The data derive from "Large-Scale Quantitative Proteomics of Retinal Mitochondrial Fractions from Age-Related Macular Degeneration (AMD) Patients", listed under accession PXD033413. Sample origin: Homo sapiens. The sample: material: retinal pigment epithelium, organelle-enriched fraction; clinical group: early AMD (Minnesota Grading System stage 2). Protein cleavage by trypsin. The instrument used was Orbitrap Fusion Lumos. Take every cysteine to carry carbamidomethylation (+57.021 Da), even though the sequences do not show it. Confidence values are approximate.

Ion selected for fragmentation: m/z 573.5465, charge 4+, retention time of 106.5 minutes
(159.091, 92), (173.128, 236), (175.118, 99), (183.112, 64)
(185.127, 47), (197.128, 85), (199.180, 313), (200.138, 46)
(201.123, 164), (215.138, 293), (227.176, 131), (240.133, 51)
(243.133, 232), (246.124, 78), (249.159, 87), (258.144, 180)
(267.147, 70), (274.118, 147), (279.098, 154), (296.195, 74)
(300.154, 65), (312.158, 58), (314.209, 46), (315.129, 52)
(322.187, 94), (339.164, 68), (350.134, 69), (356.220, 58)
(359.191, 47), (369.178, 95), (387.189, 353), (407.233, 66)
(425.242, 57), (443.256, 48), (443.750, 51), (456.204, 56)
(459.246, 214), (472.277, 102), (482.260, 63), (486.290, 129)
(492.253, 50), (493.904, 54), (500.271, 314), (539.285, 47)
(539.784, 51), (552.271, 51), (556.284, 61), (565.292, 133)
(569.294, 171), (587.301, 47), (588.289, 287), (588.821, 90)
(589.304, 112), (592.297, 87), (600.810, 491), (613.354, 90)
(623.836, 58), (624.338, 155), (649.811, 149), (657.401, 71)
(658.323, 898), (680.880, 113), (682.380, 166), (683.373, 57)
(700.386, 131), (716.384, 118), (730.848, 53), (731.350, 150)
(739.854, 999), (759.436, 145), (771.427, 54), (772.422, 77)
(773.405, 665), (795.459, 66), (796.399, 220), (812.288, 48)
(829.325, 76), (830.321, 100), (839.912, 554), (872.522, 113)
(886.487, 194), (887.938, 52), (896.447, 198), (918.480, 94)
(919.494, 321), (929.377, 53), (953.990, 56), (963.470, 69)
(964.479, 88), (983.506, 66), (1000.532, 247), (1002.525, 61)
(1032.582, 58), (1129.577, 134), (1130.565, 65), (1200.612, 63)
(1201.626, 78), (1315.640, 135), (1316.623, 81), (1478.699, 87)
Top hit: SGIEILSLYDAENLGKEHFR, 0.99
Modifications: none | Calculated monoisotopic mass: 2290.1594 Da | Error: -1.1 ppm | Explained intensity: 73% | Bonds covered: 17 of 19 | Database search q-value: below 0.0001 | Protein: Long-chain-fatty-acid--CoA ligase 5 (ACSL5, Q9ULC5) | Position in protein: 226-245 | Measured neutral mass: 2290.157 Da
Ion assignments: 173.128 is internal-LS-CO | 175.118 is y1 | 183.112 is internal-LS-H2O | 199.180 is internal-IL-CO | 201.123 is internal-LS | 215.138 is internal-IE-CO | 227.176 is internal-IL | 240.133 is b3-H2O | 243.133 is internal-IE | 258.144 is b3 | 279.098 is internal-YD | 296.195 is internal-ILS-H2O | 300.154 is internal-GIE | 314.209 is internal-ILS | 315.129 is internal-AEN | 322.187 is y2 | 350.134 is internal-YDA | 356.220 is internal-IEI | 359.191 is a4 | 369.178 is b4-H2O | 387.189 is b4 | 443.750 is y7^2 | 459.246 is y3 | 472.277 is a5 | 482.260 is b5-H2O | 492.253 is y8-NH3^2 | 500.271 is b5 | 556.284 is y9-H2O^2 | 565.292 is y9^2 | 569.294 is prec-NH3^4 | 588.289 is y4 | 592.297 is y10-NH3^2 | 600.810 is y10^2 | 613.354 is b6 | 649.811 is y11-NH3^2 | 658.323 is y11^2 | 682.380 is b7-H2O | 700.386 is b7 | 716.384 is y5 | 730.848 is y12-H2O^2 | 739.854 is y12^2 | 773.405 is y6 | 795.459 is b8-H2O | 796.399 is y13^2 | 839.912 is y14^2 | 886.487 is y7 | 887.938 is y15-NH3^2 | 896.447 is y15^2 | 983.506 is y8-NH3 | 1000.532 is y8 | 1129.577 is y9 | 1200.612 is y10 | 1315.640 is y11 | 1478.699 is y12